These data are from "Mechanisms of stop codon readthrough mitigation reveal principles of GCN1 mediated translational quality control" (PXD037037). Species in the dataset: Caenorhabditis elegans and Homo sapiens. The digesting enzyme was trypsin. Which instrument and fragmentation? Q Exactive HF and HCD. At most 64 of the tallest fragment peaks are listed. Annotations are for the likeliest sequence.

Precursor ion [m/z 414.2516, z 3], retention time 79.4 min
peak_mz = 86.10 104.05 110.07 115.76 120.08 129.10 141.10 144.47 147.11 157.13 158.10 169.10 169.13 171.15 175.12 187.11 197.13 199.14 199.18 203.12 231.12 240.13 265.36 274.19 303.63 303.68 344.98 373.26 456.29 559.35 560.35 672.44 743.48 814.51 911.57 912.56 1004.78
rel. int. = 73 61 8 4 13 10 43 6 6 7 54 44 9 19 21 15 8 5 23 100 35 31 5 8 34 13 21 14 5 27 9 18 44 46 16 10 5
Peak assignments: 175.12 (y1 +R), 274.19 (y2 +V), 373.26 (y3 +V), 559.35 (y4 +K[+58.0055]), 672.44 (y5 +L), 743.48 (y6 +A), 814.51 (y7 +A), 911.57 (y8 +P), 456.29 (y8++), 231.12 (b2 +MV), 203.12 (a2), 141.10 (internal-PA-CO), 169.10 (internal-PA), 169.13 (internal-VP-CO), 171.15 (internal-VV-CO), 197.13 (internal-VP), 199.14 (internal-VV), 240.13 (internal-PAA), 86.10 (imm L/I), 104.05 (imm M)
Likeliest peptide: MVVPAALK[+58.0055]VVR
ID confidence: likely
Next best: nothing close
Precursor neutral mass: 1239.733 Da